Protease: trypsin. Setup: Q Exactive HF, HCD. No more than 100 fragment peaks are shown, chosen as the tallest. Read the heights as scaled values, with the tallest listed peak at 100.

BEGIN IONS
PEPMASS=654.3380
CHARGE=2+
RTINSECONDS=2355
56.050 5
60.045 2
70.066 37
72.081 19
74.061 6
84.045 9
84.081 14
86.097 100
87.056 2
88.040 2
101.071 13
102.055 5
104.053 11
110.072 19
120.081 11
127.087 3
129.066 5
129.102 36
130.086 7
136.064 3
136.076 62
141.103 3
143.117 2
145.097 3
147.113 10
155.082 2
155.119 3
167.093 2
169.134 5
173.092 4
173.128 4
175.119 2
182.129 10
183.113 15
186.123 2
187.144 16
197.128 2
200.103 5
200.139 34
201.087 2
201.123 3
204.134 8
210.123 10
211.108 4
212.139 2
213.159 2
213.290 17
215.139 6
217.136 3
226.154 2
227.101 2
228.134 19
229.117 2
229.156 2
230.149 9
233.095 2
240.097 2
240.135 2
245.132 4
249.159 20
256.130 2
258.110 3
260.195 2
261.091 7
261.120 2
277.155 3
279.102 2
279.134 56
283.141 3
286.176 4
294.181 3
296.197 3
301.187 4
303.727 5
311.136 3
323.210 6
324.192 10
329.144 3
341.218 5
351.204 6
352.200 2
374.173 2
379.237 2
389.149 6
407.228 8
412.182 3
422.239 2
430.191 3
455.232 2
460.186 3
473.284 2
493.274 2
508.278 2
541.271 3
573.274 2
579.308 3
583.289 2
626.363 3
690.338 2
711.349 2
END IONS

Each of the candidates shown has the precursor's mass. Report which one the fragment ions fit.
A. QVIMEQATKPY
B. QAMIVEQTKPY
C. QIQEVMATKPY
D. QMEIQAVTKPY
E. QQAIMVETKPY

A

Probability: 0.99
Peak identities: 70.066 Imm-P, 72.081 Imm-V, 74.061 Imm-T, 84.045 Imm-E-H2O, 84.081 Imm-K-NH3, 86.097 Imm-L/I, 101.071 a1, 102.055 Imm-E, 104.053 Imm-M, 136.076 Imm-Y, 145.097 int(AT-CO), 155.082 int(AT-H2O), 173.092 int(AT), 200.103 int(QA), 200.139 a2, 210.123 b2-H2O, 211.108 b2-NH3, 212.139 int(TK-H2O), 213.159 int(VI), 217.136 int(IM-CO), 226.154 int(KP), 228.134 b2, 230.149 int(TK), 233.095 int(ME-CO), 240.097 int(EQ-H2O), 245.132 int(IM), 258.110 int(EQ), 261.091 int(ME), 279.134 y2, 301.187 int(ATK), 311.136 int(EQA-H2O), 323.210 b3-H2O, 324.192 b3-NH3, 329.144 int(EQA), 341.218 b3, 374.173 int(IME), 389.149 int(MEQ), 407.228 y3, 430.191 int(EQAT), 455.232 b4-NH3, 460.186 int(MEQA), 508.278 y4, 579.308 y5, 583.289 b5-H2O, 711.349 b6-H2O